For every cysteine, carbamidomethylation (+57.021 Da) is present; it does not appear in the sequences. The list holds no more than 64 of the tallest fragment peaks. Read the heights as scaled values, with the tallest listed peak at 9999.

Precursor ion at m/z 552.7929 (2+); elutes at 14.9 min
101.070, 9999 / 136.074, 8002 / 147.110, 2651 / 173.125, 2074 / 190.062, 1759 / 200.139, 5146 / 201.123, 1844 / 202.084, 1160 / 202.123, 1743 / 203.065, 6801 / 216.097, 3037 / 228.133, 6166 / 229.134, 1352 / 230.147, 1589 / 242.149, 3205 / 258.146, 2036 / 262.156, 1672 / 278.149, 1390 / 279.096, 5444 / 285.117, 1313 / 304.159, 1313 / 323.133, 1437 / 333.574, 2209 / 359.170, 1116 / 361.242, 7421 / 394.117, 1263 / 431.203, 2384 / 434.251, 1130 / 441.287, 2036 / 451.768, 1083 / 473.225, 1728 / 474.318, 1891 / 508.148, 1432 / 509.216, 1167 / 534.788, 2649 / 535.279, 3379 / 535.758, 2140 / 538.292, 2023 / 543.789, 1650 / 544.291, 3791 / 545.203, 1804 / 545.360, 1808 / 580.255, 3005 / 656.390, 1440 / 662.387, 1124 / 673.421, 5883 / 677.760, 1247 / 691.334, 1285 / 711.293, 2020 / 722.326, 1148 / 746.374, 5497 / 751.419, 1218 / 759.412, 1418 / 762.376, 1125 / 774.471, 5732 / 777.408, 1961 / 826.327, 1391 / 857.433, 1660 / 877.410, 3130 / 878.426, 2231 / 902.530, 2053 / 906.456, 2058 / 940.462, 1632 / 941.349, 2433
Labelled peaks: y1 at 147.110, y3 at 361.242, y4 at 474.318, y5 at 545.360, y6 at 673.421, y7 at 774.471, y8 at 902.530, y8++ at 451.768, b2 at 203.065, b8 at 857.433, y2-H2O at 230.147, y6-NH3 at 656.390, b9-H2O at 940.462, p-H2O++ at 543.789, p-NH3++ at 544.291, immonium Q at 101.070
Hits: {"DSQTQAILTK": "probable"}
Mods: none; Formula: C46H81N13O18; Theoretical neutral mass: 1103.5823 Da; Error: -10.0 ppm; Explained intensity: 34%; Cleavages seen: 8 of 9; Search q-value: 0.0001; Protein: COP9 signalosome complex subunit 1 (GPS1, Q13098); Protein positions: 239-248; Taxon: Homo sapiens; Measured neutral mass: 1103.571 Da; Order not fixed by the main ion series: D1-S2
Looks chimeric with: YDDMAACMK [z=2] - b2 at 279.096, y4 at 509.216, y5 at 580.255, y6 at 711.293, y7 at 826.327, y8 at 941.349

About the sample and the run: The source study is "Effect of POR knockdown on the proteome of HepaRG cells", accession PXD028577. Species sampled: Homo sapiens. Protease: trypsin. Instrument of acquisition: 6550 iFunnel Q-TOF LC/MS.